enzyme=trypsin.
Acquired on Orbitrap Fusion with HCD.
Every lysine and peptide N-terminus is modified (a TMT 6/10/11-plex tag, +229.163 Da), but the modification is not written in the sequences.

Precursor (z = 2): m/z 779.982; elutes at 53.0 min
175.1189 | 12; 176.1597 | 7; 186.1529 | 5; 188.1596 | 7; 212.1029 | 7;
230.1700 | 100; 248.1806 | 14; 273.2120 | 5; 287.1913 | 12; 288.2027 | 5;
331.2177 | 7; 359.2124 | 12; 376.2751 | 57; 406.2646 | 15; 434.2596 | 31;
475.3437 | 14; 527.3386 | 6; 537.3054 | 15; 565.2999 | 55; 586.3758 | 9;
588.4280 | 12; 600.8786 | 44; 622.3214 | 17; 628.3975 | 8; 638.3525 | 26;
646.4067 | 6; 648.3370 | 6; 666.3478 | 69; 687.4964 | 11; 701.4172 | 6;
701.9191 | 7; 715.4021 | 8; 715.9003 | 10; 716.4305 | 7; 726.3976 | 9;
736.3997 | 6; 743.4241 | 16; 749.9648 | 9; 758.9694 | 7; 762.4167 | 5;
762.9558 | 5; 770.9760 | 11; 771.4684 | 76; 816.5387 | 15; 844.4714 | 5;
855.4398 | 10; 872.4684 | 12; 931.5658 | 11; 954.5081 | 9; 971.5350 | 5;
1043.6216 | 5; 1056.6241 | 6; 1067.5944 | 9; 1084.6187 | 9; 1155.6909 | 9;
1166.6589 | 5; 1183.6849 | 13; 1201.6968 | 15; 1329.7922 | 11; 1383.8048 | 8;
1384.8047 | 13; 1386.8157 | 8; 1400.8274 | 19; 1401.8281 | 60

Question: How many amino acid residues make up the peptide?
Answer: Its length is 9 residues.

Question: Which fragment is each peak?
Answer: 376.2751: y1 +K, 475.3437: y2 +V, 588.4280: y3 +L, 687.4964: y4 +V, 816.5387: y5 +E, 931.5658: y6 +D, 600.8786: y8++ +LR, 359.2124: b1 +E, 628.3975: b3 +LR, 743.4241: b4 +D, 872.4684: b5 +E, 971.5350: b6 +V, 1084.6187: b7 +L, 1183.6849: b8 +V, 726.3976: b4-NH3, 855.4398: b5-NH3, 954.5081: b6-NH3, 1067.5944: b7-NH3, 1166.6589: b8-NH3, 331.2177: a1, 844.4714: a5, 1056.6241: a7, 1155.6909: a8, 770.9760: precursor-H2O++, 771.4684: precursor-NH3++, 230.1700: whole tag

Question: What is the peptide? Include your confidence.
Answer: ELRDEVLVK [99%]